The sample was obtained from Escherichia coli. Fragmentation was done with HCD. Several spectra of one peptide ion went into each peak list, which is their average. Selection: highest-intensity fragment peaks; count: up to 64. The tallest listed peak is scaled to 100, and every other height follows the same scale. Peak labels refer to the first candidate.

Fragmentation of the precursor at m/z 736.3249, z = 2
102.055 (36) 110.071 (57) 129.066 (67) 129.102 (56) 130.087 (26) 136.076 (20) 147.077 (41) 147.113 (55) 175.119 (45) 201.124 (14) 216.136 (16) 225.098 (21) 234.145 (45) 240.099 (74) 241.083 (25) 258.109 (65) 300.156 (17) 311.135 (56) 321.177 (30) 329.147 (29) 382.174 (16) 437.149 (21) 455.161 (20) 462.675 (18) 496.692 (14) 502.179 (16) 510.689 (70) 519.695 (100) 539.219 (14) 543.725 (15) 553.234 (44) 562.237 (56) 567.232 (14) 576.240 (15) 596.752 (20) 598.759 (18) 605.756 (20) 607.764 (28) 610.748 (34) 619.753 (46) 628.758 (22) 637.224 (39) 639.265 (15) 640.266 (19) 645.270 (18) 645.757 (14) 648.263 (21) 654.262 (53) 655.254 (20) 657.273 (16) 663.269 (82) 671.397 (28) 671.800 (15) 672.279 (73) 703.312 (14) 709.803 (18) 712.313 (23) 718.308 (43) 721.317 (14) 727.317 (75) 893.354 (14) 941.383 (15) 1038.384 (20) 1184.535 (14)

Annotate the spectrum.
| m/z | ion |
|---|---|
| 147.113 | y1 |
| 234.145 | y2 |
| 321.177 | y3 |
| 607.764 | y12 2+ |
| 671.800 | y13 2+ |
| 258.109 | b2 |
| 329.147 | b3 |
| 1038.384 | b10 |
| 129.102 | y1-H2O |
| 130.087 | y1-NH3 |
| 216.136 | y2-H2O |
| 598.759 | y12-H2O 2+ |
| 240.099 | b2-H2O |
| 241.083 | b2-NH3 |
| 311.135 | b3-H2O |
| 382.174 | b4-H2O |
| 102.055 | a1 |
| 727.317 | precursor-H2O 2+ |

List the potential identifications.
EQAAAQESANLSSK with a potassium ion in place of a proton (+37.956 Da) (unlocalised) - secure, 99%

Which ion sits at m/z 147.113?
The peak at m/z 147.113 is y1: the last residue (K), charge 1+.

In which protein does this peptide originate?
Alanine--tRNA ligase (alaS, P00957), residues 751 to 764.

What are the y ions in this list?
y1, y2, y3, y12 and y13.